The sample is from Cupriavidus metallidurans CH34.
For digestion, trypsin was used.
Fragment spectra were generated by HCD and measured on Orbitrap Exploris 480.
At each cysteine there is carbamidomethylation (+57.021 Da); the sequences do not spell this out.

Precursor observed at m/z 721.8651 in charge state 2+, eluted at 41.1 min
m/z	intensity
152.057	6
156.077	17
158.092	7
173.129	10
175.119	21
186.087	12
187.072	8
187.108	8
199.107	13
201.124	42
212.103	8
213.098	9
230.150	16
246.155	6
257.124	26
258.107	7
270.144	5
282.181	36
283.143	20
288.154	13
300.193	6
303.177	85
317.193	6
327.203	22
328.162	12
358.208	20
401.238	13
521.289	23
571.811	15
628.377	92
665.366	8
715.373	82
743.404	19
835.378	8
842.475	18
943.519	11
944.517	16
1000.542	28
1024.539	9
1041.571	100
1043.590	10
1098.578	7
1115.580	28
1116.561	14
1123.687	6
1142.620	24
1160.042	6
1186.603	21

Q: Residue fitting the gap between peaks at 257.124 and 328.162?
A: The match is alanine (A): gap 71.038, residue mass 71.037.

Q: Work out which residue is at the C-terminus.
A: R, arginine.

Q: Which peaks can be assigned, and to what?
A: y1 +R (175.119); y2 +A (246.155); y3 +A (317.193); y6 +PTL (628.377); y7 +D (743.404); y8 +V (842.475); y9 +T (943.519); y10 +G (1000.542); y12 +AD (1186.603); b3 +AGQ (257.124); b4 +A (328.162); y1-NH3 (158.092)

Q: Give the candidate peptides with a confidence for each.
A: AGQADGTVDPTLAAR (secure, 99%)

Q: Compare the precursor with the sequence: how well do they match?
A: Theory gives m/z 721.8653; the error is then -0.3 ppm.

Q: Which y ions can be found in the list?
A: y1, y2, y3, y6, y7, y8, y9, y10 and y12.

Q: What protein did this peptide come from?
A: Transcriptional regulator, TetR family (Rmet_4307, Q1LFA3), residues 141 to 155.